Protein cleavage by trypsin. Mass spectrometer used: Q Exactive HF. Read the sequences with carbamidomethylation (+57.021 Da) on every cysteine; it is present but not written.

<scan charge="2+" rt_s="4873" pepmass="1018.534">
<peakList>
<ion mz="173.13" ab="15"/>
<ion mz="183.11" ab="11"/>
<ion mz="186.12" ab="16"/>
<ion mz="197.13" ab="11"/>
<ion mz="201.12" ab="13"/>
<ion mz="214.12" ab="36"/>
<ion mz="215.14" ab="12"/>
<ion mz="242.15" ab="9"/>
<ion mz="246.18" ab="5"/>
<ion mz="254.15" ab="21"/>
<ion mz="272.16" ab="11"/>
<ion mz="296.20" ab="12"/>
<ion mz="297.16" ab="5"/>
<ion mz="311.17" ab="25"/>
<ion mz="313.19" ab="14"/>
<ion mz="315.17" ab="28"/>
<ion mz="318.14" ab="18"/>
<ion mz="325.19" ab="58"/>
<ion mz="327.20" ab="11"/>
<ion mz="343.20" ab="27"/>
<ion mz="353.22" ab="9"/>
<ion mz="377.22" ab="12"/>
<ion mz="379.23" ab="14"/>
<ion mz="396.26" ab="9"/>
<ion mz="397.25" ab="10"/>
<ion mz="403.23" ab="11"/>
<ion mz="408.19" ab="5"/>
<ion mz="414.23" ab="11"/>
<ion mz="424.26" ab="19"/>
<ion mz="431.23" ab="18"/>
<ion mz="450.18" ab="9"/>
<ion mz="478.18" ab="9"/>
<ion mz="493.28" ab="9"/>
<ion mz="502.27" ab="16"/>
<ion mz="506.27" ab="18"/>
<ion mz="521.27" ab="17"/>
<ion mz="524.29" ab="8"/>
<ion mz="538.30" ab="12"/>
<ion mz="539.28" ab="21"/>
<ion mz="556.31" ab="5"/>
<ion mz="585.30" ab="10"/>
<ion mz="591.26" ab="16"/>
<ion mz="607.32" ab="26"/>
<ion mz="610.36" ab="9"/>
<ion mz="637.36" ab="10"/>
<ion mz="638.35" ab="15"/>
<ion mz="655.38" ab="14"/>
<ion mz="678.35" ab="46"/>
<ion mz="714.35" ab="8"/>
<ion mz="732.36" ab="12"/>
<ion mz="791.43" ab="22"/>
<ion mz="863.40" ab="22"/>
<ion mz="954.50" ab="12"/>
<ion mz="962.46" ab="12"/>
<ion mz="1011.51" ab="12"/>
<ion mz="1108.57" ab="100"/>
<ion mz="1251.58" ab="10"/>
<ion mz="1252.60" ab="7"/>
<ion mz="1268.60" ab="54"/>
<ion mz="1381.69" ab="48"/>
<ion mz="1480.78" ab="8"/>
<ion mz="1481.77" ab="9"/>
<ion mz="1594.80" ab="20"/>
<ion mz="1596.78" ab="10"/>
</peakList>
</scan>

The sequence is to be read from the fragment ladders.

Precursor m/z 1018.534 at 2+ works out to 2035.053 Da neutral mass.

y series from the C-terminal end, starting value H2O + H+ (19.018):
y2 246.18: +227.16 = maybe K + V; order not shown
y3 377.22: +131.04 = M
y4 506.27: +129.05 = E
y5 607.32: +101.05 = T
y6 678.35: +71.03 = A
y7 791.43: +113.08 = L/I
y8 954.50: +163.07 = Y
y9 1011.51: +57.01 = G
y10 1108.57: +97.06 = P
y11 1268.60: +160.03 = C(+57.02)
y12 1381.69: +113.09 = L/I
y14 1594.80: +213.11 = maybe G + R, or N + V; order not shown
Gap from the last y ion to MH+: 441.26 = a gap, not read here

b ions, from the N-terminus, starting at a proton (1.007):
b? 242.15: +241.14 = maybe L/I + Q; order not shown
b? 343.20: +101.05 = T
b? 556.31: +213.11 = maybe G + R, or N + V; order not shown
b? 655.38: +99.07 = V

The complement of y 1594.80 lies 99.07 from b 343.20: V
The complement of y 1594.80 lies 114.04 from b 556.31: N

The steps fix <241.14>TVNVLCPGYLATEM<227.16>, where a mass stands for residues that they leave open. Mass does not tell L from I, so L stands for either.

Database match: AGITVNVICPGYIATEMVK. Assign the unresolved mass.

241.14: AGI, 241.143 by calculation
227.16: VK, 227.163 by calculation
The peptide's calculated mass is 2035.048 Da.

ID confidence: 0.99
Fragment matches:
173.13: int. TV-CO
183.11: int. TV-H2O
186.12: int. VN-CO
197.13: int. IT-H2O
201.12: int. TV
214.12: int. VN
215.14: int. IT
242.15: b3
246.18: y2
254.15: int. GIT-H2O
272.16: int. GIT
297.16: int. TVN-H2O
313.19: int. VNV
315.17: int. TVN
318.14: int. PGY
325.19: b4-H2O
327.20: int. NVI
343.20: b4
377.22: y3
414.23: int. TVNV
424.26: b5-H2O
431.23: int. PGYI
478.18: int. CPGY
502.27: int. PGYIA
506.27: y4
538.30: b6-H2O
539.28: b6-NH3
556.31: b6
607.32: y5
637.36: b7-H2O
638.35: b7-NH3
655.38: b7
678.35: y6
732.36: y13-NH3++
791.43: y7
954.50: y8
1011.51: y9
1108.57: y10
1251.58: y11-NH3
1268.60: y11
1381.69: y12
1480.78: y13
1481.77: y13 isotope
1594.80: y14